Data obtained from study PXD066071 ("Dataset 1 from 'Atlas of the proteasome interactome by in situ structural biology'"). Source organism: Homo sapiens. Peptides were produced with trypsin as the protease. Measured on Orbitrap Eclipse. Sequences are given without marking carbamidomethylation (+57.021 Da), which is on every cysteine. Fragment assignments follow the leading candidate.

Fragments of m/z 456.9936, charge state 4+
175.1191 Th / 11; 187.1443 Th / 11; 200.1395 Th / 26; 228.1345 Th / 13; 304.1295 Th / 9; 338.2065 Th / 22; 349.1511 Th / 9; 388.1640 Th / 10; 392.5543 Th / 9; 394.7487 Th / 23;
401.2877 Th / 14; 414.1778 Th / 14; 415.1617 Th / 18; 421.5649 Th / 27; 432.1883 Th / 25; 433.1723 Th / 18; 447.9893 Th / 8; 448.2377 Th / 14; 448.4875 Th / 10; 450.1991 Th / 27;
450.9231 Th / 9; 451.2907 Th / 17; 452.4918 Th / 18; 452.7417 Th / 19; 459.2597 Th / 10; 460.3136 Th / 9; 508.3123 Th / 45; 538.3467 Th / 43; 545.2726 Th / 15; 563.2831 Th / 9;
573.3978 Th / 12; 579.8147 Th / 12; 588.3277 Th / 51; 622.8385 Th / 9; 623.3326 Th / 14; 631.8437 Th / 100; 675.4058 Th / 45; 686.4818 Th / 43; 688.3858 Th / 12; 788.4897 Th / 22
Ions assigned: 175.1191 y_1+, 200.1395 int NL-CO, 228.1345 int NL, 338.2065 y_5++, 349.1511 b_3+, 388.1640 int CNL, 392.5543 y_9+++, 394.7487 y_6++, 401.2877 y_3+, 421.5649 y_10+++, 432.1883 b_4-H2O+, 433.1723 b_4-NH3+, 450.1991 b_4+, 451.2907 y_7++, 452.4918 precursor-H2O++++, 452.7417 precursor-NH3++++, 459.2597 y_11+++, 508.3123 y_8++, 538.3467 y_4+, 545.2726 b_5-H2O+, 563.2831 b_5+, 579.8147 y_9-NH3++, 588.3277 y_9++, 622.8385 y_10-H2O++, 623.3326 y_10-NH3++, 631.8437 y_10++, 675.4058 y_5+, 688.3858 y_11++, 788.4897 y_6+
Ranking:
  QGYTLSCNLLHHLLR (99%)
Modifications: only the fixed ones
Chemical formula: C80H129N25O22S
Monoisotopic mass: 1823.9465 Da
Bonds covered: 11 of 14
From protein: Proteasome activator complex subunit 4 (PSME4, Q14997)
Protein positions: 712-726
Protein's organism: Homo sapiens
Neutral mass: 1823.945 Da